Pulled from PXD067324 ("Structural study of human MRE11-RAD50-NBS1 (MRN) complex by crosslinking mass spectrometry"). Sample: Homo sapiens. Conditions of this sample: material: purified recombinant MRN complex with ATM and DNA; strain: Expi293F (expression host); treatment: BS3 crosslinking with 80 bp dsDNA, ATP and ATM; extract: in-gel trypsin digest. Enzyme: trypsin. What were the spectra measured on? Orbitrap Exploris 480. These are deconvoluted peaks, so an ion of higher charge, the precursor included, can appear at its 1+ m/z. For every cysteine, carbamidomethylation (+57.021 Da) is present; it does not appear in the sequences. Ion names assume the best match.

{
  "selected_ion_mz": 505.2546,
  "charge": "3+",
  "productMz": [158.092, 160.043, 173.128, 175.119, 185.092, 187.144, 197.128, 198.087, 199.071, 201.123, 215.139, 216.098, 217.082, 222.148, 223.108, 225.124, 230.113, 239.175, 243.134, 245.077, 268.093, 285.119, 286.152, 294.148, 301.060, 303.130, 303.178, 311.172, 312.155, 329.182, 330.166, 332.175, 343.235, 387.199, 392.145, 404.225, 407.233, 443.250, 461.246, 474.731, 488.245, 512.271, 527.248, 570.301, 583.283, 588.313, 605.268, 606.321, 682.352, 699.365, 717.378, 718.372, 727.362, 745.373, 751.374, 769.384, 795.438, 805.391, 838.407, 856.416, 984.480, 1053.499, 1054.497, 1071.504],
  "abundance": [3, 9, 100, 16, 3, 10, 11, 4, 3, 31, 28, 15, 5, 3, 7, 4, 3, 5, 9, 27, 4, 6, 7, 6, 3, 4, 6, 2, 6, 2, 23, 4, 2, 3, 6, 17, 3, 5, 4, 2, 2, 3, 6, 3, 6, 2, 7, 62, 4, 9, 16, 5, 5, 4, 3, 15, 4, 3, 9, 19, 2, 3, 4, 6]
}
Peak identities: 175.12: y(1) +R | 303.18: y(2) +Q | 404.23: y(3) +T | 606.32: y(5) +TT | 769.38: y(6) +Y | 856.42: y(7) +S | 984.48: y(8) +Q | 1071.50: y(9) +S | 201.12: b(2) +SL | 330.17: b(3) +E | 443.25: b(4) +I | 745.37: b(7) +SQS | 158.09: y(1)-17 | 286.15: y(2)-17 | 387.20: y(3)-17 | 488.25: y(4)-17 | 588.31: y(5)-18 | 751.37: y(6)-18 | 838.41: y(7)-18 | 1053.50: y(9)-18 | 527.25: y(9)-18^2+ | 312.16: b(3)-18 | 512.27: b(5)-18 | 727.36: b(7)-18 | 173.13: a(2) | 717.38: a(7) | 198.09: internal SQ-18 | 215.14: internal LE-28 | 216.10: internal SQ | 225.12: internal LE-18 | 230.11: internal TQ | 243.13: internal LE | 285.12: internal SQS-18 | 303.13: internal SQS | 311.17: internal ISQ-18 | 329.18: internal ISQ | 1054.50: y(9)-18 isotope
Candidates: {"SLEISQSYTTTQR": "99%"}
Mods: none
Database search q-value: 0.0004
Protein: Serine-protein kinase ATM (ATM, Q13315)
Protein's organism: Homo sapiens
Neutral mass: 1512.742 Da
Stretches of unproven order: S1-L2